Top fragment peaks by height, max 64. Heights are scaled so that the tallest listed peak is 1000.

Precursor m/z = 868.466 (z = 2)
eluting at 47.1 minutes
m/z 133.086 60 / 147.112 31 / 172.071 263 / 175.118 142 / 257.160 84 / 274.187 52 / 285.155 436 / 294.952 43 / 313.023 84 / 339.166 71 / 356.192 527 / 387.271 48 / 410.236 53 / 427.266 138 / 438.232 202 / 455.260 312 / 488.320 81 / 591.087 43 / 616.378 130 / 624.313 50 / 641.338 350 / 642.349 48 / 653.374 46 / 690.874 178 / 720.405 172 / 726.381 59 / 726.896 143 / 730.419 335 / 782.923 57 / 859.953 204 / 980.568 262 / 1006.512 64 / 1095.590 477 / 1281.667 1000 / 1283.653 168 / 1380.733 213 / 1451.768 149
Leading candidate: GNIAVWDLHNQTLVR [very strong, 99%]
Molecular formula: C77H122N24O22
Share of listed intensity explained: 85%
Precursor neutral mass: 1734.917 Da
Ion assignments: 172.071 = b2 | 175.118 = y1 | 257.160 = a3 | 274.187 = y2 | 285.155 = b3 | 339.166 = b4-NH3 | 356.192 = b4 | 387.271 = y3 | 427.266 = a5 | 438.232 = b5-NH3 | 455.260 = b5 | 488.320 = y4 | 616.378 = y5 | 624.313 = b6-NH3 | 641.338 = b6 | 690.874 = y11^2 | 730.419 = y6 | 859.953 = precursor-NH3^2 | 980.568 = y8 | 1006.512 = b9 | 1095.590 = y9 | 1281.667 = y10 | 1380.733 = y11 | 1451.768 = y12

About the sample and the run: This sample is of Homo sapiens origin. Fragmentation method: HCD.